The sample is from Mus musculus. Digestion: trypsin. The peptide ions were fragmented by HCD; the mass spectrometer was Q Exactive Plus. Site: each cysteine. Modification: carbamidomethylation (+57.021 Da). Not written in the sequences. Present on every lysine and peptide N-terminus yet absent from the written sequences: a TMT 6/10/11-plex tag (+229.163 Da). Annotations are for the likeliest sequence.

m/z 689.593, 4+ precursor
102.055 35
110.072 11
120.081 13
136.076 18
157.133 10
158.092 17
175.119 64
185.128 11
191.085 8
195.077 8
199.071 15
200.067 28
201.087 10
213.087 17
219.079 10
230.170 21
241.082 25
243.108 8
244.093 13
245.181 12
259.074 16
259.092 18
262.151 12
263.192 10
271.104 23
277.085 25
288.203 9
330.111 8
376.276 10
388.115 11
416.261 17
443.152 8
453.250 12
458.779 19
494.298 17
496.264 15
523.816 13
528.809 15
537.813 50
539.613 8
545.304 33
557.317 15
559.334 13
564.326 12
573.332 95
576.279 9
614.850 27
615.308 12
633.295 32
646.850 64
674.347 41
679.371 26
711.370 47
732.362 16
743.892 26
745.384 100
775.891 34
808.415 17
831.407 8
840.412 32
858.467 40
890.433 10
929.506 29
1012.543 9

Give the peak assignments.
y(1) 175.12; y(2) 288.20; y(3) 416.26; y(4) 545.30; y(5) 674.35; y(6) 745.38; y(7) 858.47; y(8) 929.51; b(4)++ 458.78; b(5)++ 494.30; b(6)++ 537.81; b(7)++ 573.33; b(8)++ 646.85; b(9)++ 711.37; b(10)++ 775.89; b(11)++ 840.41; y(1)-NH3 158.09; y(9)-CH4SO 1012.54; b(6)-H2O++ 528.81; b(7)-H2O++ 564.33; b(11)-H2O++ 831.41; int(AL-CO) 157.13; int(AL) 185.13; int(AM(+15.99)-CO) 191.09; int(EA) 201.09; int(AM(+15.99)) 219.08; int(EE-H2O) 241.08; int(M(+15.99)E-H2O) 259.07; int(EE) 259.09; int(M(+15.99)E) 277.09; imm. E 102.06; intact tag 230.17

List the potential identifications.
AKEEASAM(+15.99)EEEM(+15.99)ALAEEQLR
Reliability: secure

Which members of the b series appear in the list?
b4, b5, b6, b7, b8, b9, b10 and b11.

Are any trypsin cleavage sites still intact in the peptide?
Yes; the enzyme missed 1, after K2.

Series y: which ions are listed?
y1, y2, y3, y4, y5, y6, y7 and y8.